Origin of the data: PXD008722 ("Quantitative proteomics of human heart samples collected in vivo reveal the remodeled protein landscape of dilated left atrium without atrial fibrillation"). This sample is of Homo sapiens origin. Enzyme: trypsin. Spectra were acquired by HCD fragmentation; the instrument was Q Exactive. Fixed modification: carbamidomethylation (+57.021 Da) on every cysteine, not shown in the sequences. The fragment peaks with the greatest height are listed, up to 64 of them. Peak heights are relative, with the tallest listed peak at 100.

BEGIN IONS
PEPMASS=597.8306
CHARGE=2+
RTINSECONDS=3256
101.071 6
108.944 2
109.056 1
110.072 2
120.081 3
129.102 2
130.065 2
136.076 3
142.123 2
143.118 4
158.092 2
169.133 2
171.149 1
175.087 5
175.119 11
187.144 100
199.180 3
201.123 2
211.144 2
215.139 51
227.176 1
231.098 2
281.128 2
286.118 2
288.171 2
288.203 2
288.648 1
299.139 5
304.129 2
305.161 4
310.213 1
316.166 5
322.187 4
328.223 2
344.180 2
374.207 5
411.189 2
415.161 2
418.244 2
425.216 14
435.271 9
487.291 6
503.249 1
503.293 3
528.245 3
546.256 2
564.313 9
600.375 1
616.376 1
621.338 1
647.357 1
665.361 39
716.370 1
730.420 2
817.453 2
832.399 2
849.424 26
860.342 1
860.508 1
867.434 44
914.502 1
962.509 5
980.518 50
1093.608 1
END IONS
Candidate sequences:
  TLLW(+15.99)TELFR: 90%
Molecular formula: C57H87N13O15 | Cleavages seen: 8 of 8 | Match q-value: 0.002 | Stretches of unproven order: none
Explained peaks: 120.081 immonium F | 158.092 y1-NH3+ | 175.119 y1+ | 187.144 a2+ | 199.180 internal LL-CO | 215.139 b2+ | 227.176 internal LL | 231.098 internal TE | 286.118 internal W(+15.99)T-H2O | 288.171 internal LW(+15.99)-CO | 304.129 internal W(+15.99)T | 305.161 y2-NH3+ | 310.213 b3-H2O+ | 316.166 internal LW(+15.99) | 322.187 y2+ | 328.223 b3+ | 344.180 internal TEL | 418.244 y3-NH3+ | 425.216 y6-H2O++ | 435.271 y3+ | 546.256 internal LW(+15.99)TE | 564.313 y4+ | 665.361 y5+ | 849.424 y6-H2O+ | 867.434 y6+ | 962.509 y7-H2O+ | 980.518 y7+ | 1093.608 y8+